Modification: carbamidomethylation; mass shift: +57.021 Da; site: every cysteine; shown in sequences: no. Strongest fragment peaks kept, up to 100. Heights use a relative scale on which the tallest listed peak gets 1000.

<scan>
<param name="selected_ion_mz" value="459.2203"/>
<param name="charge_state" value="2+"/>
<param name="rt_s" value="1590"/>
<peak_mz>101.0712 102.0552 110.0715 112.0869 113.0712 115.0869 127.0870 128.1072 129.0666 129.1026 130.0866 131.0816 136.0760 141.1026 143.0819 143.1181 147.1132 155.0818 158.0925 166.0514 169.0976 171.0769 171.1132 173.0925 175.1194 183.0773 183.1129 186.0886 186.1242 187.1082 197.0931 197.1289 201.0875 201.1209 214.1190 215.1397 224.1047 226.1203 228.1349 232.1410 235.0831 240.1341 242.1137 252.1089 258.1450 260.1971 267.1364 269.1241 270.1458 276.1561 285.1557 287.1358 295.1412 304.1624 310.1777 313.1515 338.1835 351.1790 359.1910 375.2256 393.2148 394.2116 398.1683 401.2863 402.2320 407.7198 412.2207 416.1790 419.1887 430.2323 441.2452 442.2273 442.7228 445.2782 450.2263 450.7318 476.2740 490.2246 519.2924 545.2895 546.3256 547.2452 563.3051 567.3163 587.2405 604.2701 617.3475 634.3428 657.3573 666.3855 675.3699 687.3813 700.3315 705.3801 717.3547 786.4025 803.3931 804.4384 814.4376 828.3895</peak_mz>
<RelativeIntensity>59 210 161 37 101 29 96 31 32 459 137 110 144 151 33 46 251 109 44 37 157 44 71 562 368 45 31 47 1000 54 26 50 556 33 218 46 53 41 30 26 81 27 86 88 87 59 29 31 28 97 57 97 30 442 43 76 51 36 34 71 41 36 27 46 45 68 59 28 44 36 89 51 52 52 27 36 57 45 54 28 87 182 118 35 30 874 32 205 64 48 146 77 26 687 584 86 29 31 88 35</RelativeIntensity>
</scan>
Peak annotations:
mz,ion
175.1194,y(1)
304.1624,y(2)
419.1887,y(3)
490.2246,y(4)
547.2452,y(5)
604.2701,y(6)
717.3547,y(7)
201.0875,b(2)
158.0925,y(1)-NH3
287.1358,y(2)-NH3
587.2405,y(6)-NH3
700.3315,y(7)-NH3
828.3895,y(8)-H2O
183.0773,b(2)-H2O
173.0925,a(2)
186.0886,internal-GGA
228.1349,internal-LGG
102.0552,E immonium
112.0869,R-NH3 immonium
Sequences that fit:
- AELGGADER [99%]
Theoretical neutral mass: 916.4250 Da | Mass error: +1.1 ppm | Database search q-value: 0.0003 | Source protein: Aminopeptidase (101743240, I3VR81) | Protein positions: 782-790 | Protein's organism: Bombyx mori | Measured neutral mass: 916.426 Da | Residues the ladder does not order: A1-E2
Probable co-eluting peptide: NVAASTVEK (2+, m/z 459.75): y(1) 147.1132, b(2) 214.1190, y(2) 276.1561, b(3) 285.1557, y(3) 375.2256, y(4) 476.2740, y(5) 563.3051, y(6) 634.3428, y(7) 705.3801

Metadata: Taxon: Bombyx mori. Developmental time course of the silkworm Bombyx mori covering egg, larval, pupal and adult stages, profiled by paired proteomics and 3' RNA-seq from the same whole-animal samples. Five pooled replicates per timepoint were measured by label-free single-shot proteomics to characterise stage-specific protein dynamics and compare them with transcripts and with Drosophila melanogaster. The proteins underwent trypsin digestion. Instrument and fragmentation method: Orbitrap Exploris 480, HCD.